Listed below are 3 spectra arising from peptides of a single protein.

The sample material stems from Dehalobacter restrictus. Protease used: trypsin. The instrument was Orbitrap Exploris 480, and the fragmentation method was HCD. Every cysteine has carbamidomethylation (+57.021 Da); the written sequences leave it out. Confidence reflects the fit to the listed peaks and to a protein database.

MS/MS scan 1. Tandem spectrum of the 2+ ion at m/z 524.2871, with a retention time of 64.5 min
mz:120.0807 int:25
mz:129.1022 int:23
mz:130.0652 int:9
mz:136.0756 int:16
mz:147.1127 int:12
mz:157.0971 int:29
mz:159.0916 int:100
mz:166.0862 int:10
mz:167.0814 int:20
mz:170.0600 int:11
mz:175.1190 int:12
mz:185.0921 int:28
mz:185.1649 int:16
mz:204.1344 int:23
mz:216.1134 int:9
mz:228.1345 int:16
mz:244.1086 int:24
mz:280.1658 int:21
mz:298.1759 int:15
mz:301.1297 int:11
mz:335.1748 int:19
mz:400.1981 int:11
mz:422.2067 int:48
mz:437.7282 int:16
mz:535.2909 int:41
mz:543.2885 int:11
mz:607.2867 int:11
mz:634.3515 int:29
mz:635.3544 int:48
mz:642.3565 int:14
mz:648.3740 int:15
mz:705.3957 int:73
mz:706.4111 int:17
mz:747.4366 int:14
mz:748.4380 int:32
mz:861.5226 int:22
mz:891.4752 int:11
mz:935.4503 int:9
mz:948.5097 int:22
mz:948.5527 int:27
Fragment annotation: 159.0916 imm(W), 705.3957 y7, 422.2067 y4, 535.2909 y5, 157.0971 b2, 244.1086 int GW, 129.1022 a2, 204.1344 y2, 335.1748 y3, 437.7282 y8-NH3²⁺, 648.3740 y6, 147.1127 y1, 400.1981 b4, 891.4752 y8, 301.1297 int GWG, 216.1134 int GW-CO
Peptide: VGWGIISMGK
Probability correct: 0.99
Alternatives: none close

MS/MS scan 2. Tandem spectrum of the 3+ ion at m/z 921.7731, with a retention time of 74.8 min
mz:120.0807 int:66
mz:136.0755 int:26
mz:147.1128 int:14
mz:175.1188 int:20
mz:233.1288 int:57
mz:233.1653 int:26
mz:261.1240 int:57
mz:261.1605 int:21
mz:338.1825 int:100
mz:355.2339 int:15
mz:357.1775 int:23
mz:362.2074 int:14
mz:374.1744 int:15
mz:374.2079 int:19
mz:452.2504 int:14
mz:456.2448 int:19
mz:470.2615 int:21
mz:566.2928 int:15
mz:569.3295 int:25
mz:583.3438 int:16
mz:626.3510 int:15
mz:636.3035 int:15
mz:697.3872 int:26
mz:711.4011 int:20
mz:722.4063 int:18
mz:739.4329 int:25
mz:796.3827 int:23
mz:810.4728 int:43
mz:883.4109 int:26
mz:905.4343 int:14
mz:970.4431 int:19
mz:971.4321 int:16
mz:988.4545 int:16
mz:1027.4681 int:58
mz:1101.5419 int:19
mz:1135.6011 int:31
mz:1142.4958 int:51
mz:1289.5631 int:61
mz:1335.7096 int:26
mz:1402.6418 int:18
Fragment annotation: 338.1825 y2, 120.0807 imm(F), 1289.5631 y11, 1027.4681 y9, 261.1240 int PY, 233.1288 int PY-CO, 1142.4958 y10, 883.4109 y7, 136.0755 imm(Y), 796.3827 y6, 175.1188 y1, 374.2079 int IPY, 1101.5419 b10, 970.4431 y8, 1402.6418 y12, 988.4545 b9, 971.4321 b9-NH3, 636.3035 int PYLFD, 374.1744 b3, 566.2928 y4
Peptide: LMEMLNQAGIPYLFDGSSTELDYR
Probability correct: 0.99
Alternatives: none close
Likely also present: FLTFSLGNEIYGIEIK [z=2] - 147.1128 y1, 261.1605 b2, 362.2074 b3, 722.4063 y6, 1135.6011 y10, 1335.7096 y12

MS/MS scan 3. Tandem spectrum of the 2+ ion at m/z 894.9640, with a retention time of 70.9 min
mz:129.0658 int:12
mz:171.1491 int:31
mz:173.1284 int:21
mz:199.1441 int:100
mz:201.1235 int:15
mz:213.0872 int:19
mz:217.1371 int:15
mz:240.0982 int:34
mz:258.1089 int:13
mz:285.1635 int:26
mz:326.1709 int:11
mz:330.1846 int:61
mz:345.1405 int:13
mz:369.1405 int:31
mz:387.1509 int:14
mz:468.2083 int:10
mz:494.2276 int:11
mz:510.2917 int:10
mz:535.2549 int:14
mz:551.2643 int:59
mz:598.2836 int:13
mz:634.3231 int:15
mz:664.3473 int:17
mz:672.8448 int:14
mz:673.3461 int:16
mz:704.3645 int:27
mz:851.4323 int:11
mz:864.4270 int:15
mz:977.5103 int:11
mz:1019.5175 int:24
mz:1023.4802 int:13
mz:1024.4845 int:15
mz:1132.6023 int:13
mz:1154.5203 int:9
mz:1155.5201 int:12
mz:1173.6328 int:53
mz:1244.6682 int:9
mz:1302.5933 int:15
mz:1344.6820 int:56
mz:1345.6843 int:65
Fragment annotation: 551.2643 y4, 1173.6328 y10, 173.1284 a2, 664.3473 y5, 201.1235 b2, 864.4270 y7, 345.1405 int TDQ, 598.2836 b6-H2O, 977.5103 y8, 510.2917 int PVLAE, 1244.6682 y11
Peptide: SITDQAPVLAELPCFK
Probability correct: 0.99
Alternatives: none close
Likely also present: EQEVFMGDFPLMTDK [z=2] - 258.1089 b2, 387.1509 b3, 494.2276 y4, 704.3645 y6, 851.4323 y7, 1023.4802 y9, 1154.5203 y10

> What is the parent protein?
ABC transporter substrate-binding protein (GQ588_01750, A0A857DDZ7).

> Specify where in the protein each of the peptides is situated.
LMEMLNQAGIPYLFDGSSTELDYR (197-220), VGWGIISMGK (265-274), SITDQAPVLAELPCFK (339-354).

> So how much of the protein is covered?
50/404 residues (12%).